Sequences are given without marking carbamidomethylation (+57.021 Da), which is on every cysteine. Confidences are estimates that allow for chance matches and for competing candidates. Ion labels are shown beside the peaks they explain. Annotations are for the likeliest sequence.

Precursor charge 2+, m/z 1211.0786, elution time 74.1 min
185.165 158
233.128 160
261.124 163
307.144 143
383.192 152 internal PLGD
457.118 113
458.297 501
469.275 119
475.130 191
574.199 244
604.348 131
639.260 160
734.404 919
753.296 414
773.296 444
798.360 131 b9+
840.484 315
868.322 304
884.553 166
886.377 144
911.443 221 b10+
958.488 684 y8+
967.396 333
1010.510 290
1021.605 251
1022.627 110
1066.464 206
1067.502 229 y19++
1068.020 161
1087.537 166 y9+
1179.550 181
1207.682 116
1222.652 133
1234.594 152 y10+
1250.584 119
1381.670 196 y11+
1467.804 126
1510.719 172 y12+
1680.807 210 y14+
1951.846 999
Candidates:
1. EASPLGDAGLEFFEPGKVNQCR (90%)
PTMs: only the fixed ones; Chemical formula: C105H161N29O35S; Theoretical neutral mass: 2420.1431 Da; Error: -0.2 ppm; Explained intensity: 23%; Cleavages seen: 8 of 21; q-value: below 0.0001; Protein match: Uncharacterized protein (DPMN_109177, A0A9D4QLQ9); Organism: Dreissena polymorpha; Precursor neutral mass: 2420.143 Da; Residues the ladder does not order: E1-S3, P4-A8, P15-R22

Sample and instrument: Organism of origin: Dreissena polymorpha. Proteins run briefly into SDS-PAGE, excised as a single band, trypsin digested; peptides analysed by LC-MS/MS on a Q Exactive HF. Peptides were generated by digestion with trypsin.